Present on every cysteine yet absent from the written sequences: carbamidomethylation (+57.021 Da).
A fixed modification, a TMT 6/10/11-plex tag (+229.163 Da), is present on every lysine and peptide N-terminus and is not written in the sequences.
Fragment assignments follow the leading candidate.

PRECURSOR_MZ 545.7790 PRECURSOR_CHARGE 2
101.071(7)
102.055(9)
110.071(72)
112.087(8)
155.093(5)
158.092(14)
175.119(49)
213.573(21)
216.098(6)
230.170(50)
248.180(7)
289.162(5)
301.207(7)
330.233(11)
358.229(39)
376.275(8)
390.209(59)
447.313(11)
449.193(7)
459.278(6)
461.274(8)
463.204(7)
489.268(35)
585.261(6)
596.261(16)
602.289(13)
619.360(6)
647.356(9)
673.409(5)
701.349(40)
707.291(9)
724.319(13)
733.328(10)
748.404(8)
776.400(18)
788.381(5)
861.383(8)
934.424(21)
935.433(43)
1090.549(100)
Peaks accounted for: y1 at 175.119, y3 at 390.209, y5 at 602.289, y6 at 733.328, b1 at 358.229, b2 at 489.268, b4 at 701.349, b5 at 788.381, y1-NH3 at 158.092, y5-NH3 at 585.261, a1 at 330.233, a2 at 461.274, p at 1090.549, imm(Q) at 101.071, imm(R-NH3) at 112.087, cleaved tag at 230.170
Call: QMPDSQR [0.98]
Modifications: only the fixed ones
Monoisotopic mass: 1089.5440 Da
Protein: Synaptopodin-2 (SYNPO2, Q9UMS6)
Precursor neutral mass: 1089.543 Da
Specificity: one end was not made by the enzyme

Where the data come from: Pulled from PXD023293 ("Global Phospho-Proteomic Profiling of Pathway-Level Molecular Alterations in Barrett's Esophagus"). The sample was obtained from Homo sapiens. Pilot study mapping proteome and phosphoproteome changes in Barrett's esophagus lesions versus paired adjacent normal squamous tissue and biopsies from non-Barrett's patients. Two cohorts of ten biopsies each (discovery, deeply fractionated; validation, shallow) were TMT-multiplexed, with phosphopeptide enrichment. Sample details: material: esophageal biopsy; multiplexed: Barrett's esophagus, paired adjacent normal and non-Barrett's control biopsies. Protein cleavage by trypsin. Mass spectrometer: Q Exactive HF-X. Note that fragments of known charge are reported as if singly charged.